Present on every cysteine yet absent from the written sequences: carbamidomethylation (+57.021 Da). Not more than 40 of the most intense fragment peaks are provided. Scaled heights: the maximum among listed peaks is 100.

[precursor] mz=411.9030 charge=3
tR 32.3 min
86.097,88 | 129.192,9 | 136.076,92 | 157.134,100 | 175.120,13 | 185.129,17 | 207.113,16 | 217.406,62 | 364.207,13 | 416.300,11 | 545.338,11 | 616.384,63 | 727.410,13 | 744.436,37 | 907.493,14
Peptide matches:
1. ALAAYQAELKR, very high
Monoisotopic mass: 1232.6877 Da
Precursor error: -0.4 ppm
Cleavages seen: 7 of 10
Measured neutral mass: 1232.687 Da
Residues whose order the peaks leave open: A1-L2, L9-K10
Matched peaks: y1 175.120, y3 416.300, y4 545.338, y5 616.384, y6 744.436, y7 907.493, b2 185.129, y6-NH3 727.410, y6-NH3++ 364.207, a2 157.134, imm L/I 86.097, imm Y 136.076

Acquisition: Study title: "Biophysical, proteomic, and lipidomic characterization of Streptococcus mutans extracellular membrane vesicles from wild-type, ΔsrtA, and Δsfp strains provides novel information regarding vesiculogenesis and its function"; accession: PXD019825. The sample comes from Streptococcus mutans serotype C. Experimental condition: material: cytoplasmic membrane; medium: Terleckyj defined medium; genotype: srtA deletion. Proteins were proteolysed with trypsin. Measured on Q Exactive HF.